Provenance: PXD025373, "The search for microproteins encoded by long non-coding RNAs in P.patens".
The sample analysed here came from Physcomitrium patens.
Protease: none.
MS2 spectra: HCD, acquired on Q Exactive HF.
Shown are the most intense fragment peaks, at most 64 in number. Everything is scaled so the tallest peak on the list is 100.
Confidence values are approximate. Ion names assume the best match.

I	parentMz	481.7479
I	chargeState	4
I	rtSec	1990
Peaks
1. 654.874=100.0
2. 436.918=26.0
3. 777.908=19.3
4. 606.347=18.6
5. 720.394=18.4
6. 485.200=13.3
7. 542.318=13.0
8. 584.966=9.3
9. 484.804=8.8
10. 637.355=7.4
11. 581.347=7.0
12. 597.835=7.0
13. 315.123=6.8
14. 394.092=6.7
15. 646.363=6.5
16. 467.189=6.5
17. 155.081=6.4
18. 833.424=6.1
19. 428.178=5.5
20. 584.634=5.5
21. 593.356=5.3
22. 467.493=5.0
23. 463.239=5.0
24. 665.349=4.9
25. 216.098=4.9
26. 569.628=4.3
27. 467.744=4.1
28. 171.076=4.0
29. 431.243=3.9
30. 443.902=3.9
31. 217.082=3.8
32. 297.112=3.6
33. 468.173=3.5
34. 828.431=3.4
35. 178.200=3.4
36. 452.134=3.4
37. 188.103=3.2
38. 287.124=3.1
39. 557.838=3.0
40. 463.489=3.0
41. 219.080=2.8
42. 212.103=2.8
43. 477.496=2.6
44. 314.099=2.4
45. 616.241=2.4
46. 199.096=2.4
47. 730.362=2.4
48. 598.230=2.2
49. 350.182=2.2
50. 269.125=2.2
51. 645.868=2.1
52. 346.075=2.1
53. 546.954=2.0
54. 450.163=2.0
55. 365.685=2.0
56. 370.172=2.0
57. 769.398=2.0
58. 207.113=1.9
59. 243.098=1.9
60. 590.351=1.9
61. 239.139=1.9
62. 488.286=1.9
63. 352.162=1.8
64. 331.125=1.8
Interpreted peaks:
mz,ion
155.081,b2
188.103,internal NT-CO
212.103,internal PN
216.098,internal NT
217.082,internal TD
269.125,b3
331.125,internal NTD
352.162,b4-H2O
370.172,b4
428.178,internal PNTD
436.918,y11+++
467.189,b5-H2O
467.493,y16++++
467.744,y16++++ 13C
468.173,b5-NH3
477.496,precursor-NH3++++
484.804,y8++
485.200,b5
542.318,y9++
597.835,y10-NH3++
598.230,b6-H2O
606.347,y10++
616.241,b6
645.868,y11-H2O++
646.363,y11-NH3++
654.874,y11++
720.394,y12++
769.398,y13-NH3++
777.908,y13++
828.431,y14++
Candidate: GPNTDMPQDVLRRAPKE
Confidence: 99%
Lower-ranked matches: none in contention
Modifications: none
Formula: C80H134N26O27S
Bonds covered: 9 of 16
Protein: Uncharacterized protein (LOC112282169, A9TWP4)
Residues: 196-212
Observed mass: 1922.962 Da
Stretches of unproven order: V10-E17